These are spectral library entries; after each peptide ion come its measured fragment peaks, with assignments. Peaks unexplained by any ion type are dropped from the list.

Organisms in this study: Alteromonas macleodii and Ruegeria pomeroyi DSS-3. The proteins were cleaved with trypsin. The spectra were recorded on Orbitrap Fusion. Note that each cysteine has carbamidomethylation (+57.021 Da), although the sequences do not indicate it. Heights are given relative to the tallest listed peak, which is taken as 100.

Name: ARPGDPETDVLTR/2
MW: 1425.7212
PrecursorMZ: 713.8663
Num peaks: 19
158.0917 3 y1-NH3
175.1188 24 y1
211.1189 27 b2-NH3
228.1456 16 b2
259.1393 4 y2-NH3
270.1079 13 internal PGD
488.3195 29 y4
497.2466 100 b5
600.2973 10 y11²⁺
704.3965 5 y6
705.3538 4 precursor-NH3²⁺
723.3375 3 b7
913.4633 3 y8-NH3
930.4879 82 y8
939.4136 19 b9
1038.4819 4 b10
1102.5330 3 y10
1151.5693 3 b11
1199.5906 16 y11
Est. probability: 99%

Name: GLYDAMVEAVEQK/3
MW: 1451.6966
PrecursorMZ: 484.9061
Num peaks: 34
171.1125 52 b2
187.0711 11 internal DA
201.0866 18 internal EA
201.1229 24 internal VE-CO
203.0842 16 internal AM
229.1178 47 internal VE
240.0974 19 internal EQ-H2O
251.1020 26 internal YD-CO
257.1602 44 y2-H2O
258.1088 19 internal EQ
258.1443 80 y2-NH3
275.1712 65 y2
279.0970 88 internal YD
282.1442 16 internal VEA-H2O
300.1550 32 internal VEA
318.1108 20 internal DAM
350.1339 70 internal YDA
357.1757 30 internal VEQ
386.2032 100 y3-H2O
404.2148 51 y3
429.1971 11 internal EAVE
431.1924 12 b4-H2O
449.2025 14 b4
492.2456 18 a5
502.2246 10 b5-H2O
503.2836 63 y4
520.2400 30 b5
574.3193 99 y5
651.2801 20 b6
685.3504 29 y6-H2O
703.3605 93 y6
802.4302 41 y7
933.4711 9 y8
1004.5018 12 y9
Est. probability: 99%

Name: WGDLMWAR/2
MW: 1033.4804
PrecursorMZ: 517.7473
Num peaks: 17
158.0924 5 y1-NH3
159.0915 100 immonium W
175.1188 29 y1
229.1296 3 y2-NH3
244.1077 4 b2
246.1557 16 y2
286.1390 7 internal GDL
318.1261 3 internal MW
359.1344 11 b3
415.2079 12 y3-NH3
432.2356 26 y3
509.2332 7 precursor-NH3²⁺
563.2747 28 y4
603.2557 4 b5
676.3581 42 y5
791.3852 26 y6
848.4072 57 y7
Est. probability: 99%